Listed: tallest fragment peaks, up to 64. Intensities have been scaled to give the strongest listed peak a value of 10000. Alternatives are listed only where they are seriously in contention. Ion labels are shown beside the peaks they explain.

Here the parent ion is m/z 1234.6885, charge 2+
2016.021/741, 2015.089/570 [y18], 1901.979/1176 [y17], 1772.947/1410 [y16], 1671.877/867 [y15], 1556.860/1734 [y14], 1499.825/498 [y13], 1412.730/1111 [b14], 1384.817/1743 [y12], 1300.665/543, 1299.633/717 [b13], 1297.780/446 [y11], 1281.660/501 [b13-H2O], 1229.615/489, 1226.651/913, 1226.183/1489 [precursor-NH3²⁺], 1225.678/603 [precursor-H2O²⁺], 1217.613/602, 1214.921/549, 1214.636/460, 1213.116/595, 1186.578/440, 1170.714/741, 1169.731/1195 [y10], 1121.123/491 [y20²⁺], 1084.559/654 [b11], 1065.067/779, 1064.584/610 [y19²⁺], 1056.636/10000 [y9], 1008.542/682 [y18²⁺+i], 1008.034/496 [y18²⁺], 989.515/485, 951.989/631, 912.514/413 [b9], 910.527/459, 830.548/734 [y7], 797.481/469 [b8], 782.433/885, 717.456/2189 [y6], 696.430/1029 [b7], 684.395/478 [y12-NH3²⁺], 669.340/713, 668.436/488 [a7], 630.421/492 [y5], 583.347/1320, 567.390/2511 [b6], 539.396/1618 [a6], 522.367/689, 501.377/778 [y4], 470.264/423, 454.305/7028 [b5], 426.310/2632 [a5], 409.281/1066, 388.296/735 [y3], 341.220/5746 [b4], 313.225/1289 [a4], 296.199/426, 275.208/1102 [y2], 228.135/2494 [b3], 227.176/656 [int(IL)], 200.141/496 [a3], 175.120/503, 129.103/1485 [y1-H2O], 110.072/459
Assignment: GGILLIETDGDSQIPEISELIKK
Reliability: near certain
Calculated mass: 2467.3421 Da
Backbone bonds with an ion: 18 of 22
Neutral mass: 2467.362 Da
Stretches of unproven order: G1-I3, P15-E16

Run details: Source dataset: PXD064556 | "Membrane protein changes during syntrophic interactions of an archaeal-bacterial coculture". Species in the dataset: Nitratidesulfovibrio vulgaris str. Hildenborough and Methanococcus maripaludis S2. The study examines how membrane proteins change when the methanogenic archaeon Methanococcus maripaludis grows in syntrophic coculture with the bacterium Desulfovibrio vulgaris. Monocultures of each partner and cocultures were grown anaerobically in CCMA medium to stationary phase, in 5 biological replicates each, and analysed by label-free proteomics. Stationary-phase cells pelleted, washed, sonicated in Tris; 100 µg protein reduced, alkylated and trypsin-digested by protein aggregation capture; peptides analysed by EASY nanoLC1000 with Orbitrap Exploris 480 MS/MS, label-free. Conditions of this sample: material: whole cells; medium: CCMA medium, anaerobic, 37 °C; time: stationary phase. Digestion of the proteins employed trypsin. Run on Orbitrap Exploris 480, fragmented with HCD.